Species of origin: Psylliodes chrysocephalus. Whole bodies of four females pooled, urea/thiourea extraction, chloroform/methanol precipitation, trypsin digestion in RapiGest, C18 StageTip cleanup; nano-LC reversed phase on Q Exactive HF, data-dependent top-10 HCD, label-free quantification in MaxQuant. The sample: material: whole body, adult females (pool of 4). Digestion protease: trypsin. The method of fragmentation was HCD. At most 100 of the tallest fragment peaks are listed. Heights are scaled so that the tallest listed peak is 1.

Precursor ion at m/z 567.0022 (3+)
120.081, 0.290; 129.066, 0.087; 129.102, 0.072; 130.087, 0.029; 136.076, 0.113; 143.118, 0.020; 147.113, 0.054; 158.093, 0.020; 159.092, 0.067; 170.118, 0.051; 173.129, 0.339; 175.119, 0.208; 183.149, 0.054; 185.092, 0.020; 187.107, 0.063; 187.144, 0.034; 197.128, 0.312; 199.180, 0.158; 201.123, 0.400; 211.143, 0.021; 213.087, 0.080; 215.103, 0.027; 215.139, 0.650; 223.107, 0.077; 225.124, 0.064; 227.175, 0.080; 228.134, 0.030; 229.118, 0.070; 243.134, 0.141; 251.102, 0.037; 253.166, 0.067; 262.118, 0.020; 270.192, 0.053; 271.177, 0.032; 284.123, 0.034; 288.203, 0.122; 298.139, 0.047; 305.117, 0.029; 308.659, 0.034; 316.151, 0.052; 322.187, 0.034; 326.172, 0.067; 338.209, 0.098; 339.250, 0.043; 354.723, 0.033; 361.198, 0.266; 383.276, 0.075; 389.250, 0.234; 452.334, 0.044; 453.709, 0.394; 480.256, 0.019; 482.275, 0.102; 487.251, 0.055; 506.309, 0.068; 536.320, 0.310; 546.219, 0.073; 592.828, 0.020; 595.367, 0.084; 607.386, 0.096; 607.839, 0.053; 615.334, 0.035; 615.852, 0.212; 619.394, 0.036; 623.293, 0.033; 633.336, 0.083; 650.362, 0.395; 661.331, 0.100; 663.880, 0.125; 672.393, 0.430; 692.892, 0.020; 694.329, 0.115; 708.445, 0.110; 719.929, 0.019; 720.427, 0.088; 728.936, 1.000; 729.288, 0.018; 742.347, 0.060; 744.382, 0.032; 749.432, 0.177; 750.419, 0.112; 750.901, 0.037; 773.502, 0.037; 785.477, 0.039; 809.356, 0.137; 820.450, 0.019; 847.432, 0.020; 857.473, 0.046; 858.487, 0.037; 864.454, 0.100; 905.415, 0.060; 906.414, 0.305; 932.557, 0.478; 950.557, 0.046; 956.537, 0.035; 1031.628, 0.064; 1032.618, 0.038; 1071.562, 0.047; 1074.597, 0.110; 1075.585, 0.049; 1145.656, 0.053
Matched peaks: 175.119 -> y1 +R; 288.203 -> y2 +I; 389.250 -> y3 +T; 536.320 -> y4 +F; 650.362 -> y5 +N; 749.432 -> y6 +V; 864.454 -> y7 +D; 1074.597 -> y9 +PI; 615.852 -> y10 2+ +R; 672.393 -> y11 2+ +L; 728.936 -> y12 2+ +L; 785.477 -> y13 2+ +I; 243.134 -> b2 +EI; 158.093 -> y1-NH3; 270.192 -> y2-H2O; 271.177 -> y2-NH3; 633.336 -> y5-NH3; 847.432 -> y7-NH3; 663.880 -> y11-NH3 2+; 719.929 -> y12-H2O 2+; 720.427 -> y12-NH3 2+; 225.124 -> b2-H2O; 338.209 -> b3-H2O; 932.557 -> b8-H2O; 1031.628 -> b9-H2O; 1032.618 -> b9-NH3; 215.139 -> a2; 183.149 -> int(PI-CO); 187.107 -> int(DV-CO); 199.180 -> int(IL-CO); 201.123 -> int(ID-CO); 211.143 -> int(PI); 215.103 -> int(DV); 227.175 -> int(IL); 229.118 -> int(ID); 262.118 -> int(NF); 326.172 -> int(PID); 383.276 -> int(LLR); 482.275 -> int(RPID); 120.081 -> imm F
Ranking: {"EILLRPIDVNFTIR": "almost certain"}
Chemical formula: C78H131N21O21
Calculated mass: 1697.9828 Da
Bonds covered: 12 of 13
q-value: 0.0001
From protein: 5'-nucleotidase domain-containing protein 1 (PSYICH_LOCUS6336, A0A9P0CUX8)
Location: 49-62
Species: Psylliodes chrysocephalus
Precursor neutral mass: 1697.985 Da
Residues the ladder does not order: P6-I7